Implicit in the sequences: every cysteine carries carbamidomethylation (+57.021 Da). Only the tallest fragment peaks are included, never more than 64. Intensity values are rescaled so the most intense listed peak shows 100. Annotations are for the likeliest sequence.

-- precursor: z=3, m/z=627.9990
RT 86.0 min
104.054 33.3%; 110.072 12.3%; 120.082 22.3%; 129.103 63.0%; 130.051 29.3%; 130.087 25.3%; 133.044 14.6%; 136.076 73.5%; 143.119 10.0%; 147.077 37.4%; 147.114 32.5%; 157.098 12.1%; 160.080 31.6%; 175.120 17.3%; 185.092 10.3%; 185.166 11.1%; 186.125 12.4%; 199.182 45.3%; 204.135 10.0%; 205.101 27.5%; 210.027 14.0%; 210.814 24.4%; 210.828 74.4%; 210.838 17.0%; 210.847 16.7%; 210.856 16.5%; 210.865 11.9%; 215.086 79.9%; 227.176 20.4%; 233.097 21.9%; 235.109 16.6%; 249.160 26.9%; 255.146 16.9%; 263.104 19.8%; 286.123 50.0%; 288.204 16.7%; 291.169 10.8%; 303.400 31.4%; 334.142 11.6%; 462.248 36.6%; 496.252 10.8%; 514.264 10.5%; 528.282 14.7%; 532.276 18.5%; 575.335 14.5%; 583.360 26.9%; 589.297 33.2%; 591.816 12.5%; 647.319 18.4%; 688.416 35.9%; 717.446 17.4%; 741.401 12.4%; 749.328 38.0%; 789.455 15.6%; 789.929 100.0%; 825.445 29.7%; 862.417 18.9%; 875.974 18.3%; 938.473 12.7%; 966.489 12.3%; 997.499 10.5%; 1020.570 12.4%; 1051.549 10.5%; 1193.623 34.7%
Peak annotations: 104.054 [immonium M] | 129.103 [y1-H2O] | 130.087 [y1-NH3] | 133.044 [immonium C(cam)] | 147.114 [y1] | 186.125 [y2-H2O] | 204.135 [y2] | 205.101 [a2] | 215.086 [b2-H2O] | 233.097 [b2] | 286.123 [b3-H2O] | 291.169 [y3] | 514.264 [y6-H2O] | 532.276 [y6] | 589.297 [y7] | 741.401 [y15++] | 749.328 [y8] | 789.929 [y16++] | 825.445 [y17++] | 862.417 [y9] | 875.974 [y18++] | 1020.570 [b10]
Candidate peptides:
1. MTAPGPRPLVLCGPSGSGK, very strong
Mods: only the fixed ones; Theoretical neutral mass: 1880.9601 Da; Precursor error: +8.0 ppm; Cleavages seen: 11 of 18; Protein match: Guanylate kinase (oya, Q9VTB3); Position in protein: 30-48; Species: Drosophila melanogaster; Neutral mass: 1880.975 Da

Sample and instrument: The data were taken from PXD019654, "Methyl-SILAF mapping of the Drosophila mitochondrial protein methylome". Material from Drosophila melanogaster was analysed. Proteolysis was carried out with trypsin. Spectra were acquired by HCD fragmentation.